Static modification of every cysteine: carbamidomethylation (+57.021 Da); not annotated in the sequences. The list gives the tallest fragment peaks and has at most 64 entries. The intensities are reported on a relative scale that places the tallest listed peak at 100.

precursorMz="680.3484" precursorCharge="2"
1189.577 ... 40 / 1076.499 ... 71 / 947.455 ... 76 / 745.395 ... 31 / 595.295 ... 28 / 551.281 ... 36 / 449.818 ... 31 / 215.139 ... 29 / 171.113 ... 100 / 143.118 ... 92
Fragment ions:
m/z 745.395: y6
m/z 947.455: y8
m/z 1076.499: y9
m/z 1189.577: y10
m/z 595.295: y10^2
m/z 171.113: b2
m/z 143.118: a2
Putative IDs:
1. AVIESDQEQGRK (strong, 90%)
Modified residues: none | Elemental formula: C55H94N18O22 | Mass error: +2.4 ppm | Share of listed intensity explained: 82% | Backbone bonds with an ion: 4 of 11 | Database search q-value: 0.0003 | Protein's organism: Equus caballus | Neutral mass: 1358.682 Da | Residues whose order the peaks leave open: A1-V2, S5-D6, Q7-K12

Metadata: Material from Equus caballus was analysed. Experimental condition: material: synovial fluid; extract: ProteoMiner depleted. Enzymatic digestion was performed using trypsin. What were the spectra measured on? Q Exactive.